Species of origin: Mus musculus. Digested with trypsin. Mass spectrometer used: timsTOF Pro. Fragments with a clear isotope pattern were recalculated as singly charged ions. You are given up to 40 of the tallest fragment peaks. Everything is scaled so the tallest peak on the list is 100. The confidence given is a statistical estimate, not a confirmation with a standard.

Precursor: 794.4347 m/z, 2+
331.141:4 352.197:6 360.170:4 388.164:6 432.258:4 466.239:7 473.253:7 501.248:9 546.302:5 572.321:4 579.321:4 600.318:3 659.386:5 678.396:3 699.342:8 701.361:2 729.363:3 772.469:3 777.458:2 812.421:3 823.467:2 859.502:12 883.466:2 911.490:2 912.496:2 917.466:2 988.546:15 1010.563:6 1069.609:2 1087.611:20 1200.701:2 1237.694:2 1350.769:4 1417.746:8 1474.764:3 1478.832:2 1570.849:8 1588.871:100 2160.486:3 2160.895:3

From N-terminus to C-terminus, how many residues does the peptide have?
The peptide has 14 residues.

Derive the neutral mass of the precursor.
M = (m/z − 1.00728) × 2 = 1586.855 Da.

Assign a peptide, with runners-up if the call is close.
{"IGC(cam)GIVESILNWVK": "confident"}

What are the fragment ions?
1087.611,y9
988.546,y8
859.502,y7
501.248,b5
1417.746,y12
473.253,a5
388.164,b4
546.302,y4
659.386,y5
432.258,y3
572.321,a6
360.170,a4
331.141,b3
600.318,b6
772.469,y6
1474.764,y13
729.363,b7
701.361,a7
1069.609,y9-H2O
1200.701,y10

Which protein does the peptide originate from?
DNA topoisomerase 2-alpha (Top2a, Q01320), residues 402 to 415.

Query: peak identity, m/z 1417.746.
For m/z 1417.746, the assignment is y12: the last 12 residues (CGIVESILNWVK), charge 1+.

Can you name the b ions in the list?
b3, b4, b5, b6 and b7.